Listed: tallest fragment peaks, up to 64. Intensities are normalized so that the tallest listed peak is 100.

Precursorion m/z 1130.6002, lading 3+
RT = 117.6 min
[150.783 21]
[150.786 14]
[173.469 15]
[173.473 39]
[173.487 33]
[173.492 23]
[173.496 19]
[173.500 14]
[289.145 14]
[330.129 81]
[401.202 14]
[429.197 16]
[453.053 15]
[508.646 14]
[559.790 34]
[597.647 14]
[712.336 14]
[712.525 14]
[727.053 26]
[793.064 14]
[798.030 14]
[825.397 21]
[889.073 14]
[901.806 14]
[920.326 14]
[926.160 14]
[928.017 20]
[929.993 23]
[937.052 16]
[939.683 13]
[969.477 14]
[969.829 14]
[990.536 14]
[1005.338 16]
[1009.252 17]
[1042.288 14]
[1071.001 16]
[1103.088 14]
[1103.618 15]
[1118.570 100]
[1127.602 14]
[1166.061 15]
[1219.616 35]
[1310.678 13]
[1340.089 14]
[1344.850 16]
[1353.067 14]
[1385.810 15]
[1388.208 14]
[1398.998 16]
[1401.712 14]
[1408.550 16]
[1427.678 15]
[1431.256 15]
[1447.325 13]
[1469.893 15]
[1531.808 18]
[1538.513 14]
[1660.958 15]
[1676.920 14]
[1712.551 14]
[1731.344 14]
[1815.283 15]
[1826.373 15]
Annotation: 289.145 y5^2 | 825.397 y7 | 1118.570 y10 | 559.790 y10^2 | 1219.616 y11 | 929.993 y17^2 | 330.129 b3 | 429.197 b4 | 1531.808 b16 | 928.017 b19^2 | 1127.602 b23-H2O^2 | 401.202 a4
Assignment: DVDVPVIGGHAGSTILPLLSQTTPPVTFTEAEK (fairly high)
Mods: none
Formula: C152H245N37O50
Share of listed intensity explained: 32%
Cleavages seen: 8 of 32
Source protein: malate dehydrogenase (MDH2, P93106)
Position in protein: 203-235
Organism: Chlamydomonas reinhardtii

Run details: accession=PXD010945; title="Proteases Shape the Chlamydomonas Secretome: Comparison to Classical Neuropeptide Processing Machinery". Organism: Chlamydomonas reinhardtii. Sample details: material: soluble secretome of mating gametes; extract: SDS-PAGE gel slice, tryptic digest. Digest: trypsin. Spectra from Orbitrap Fusion.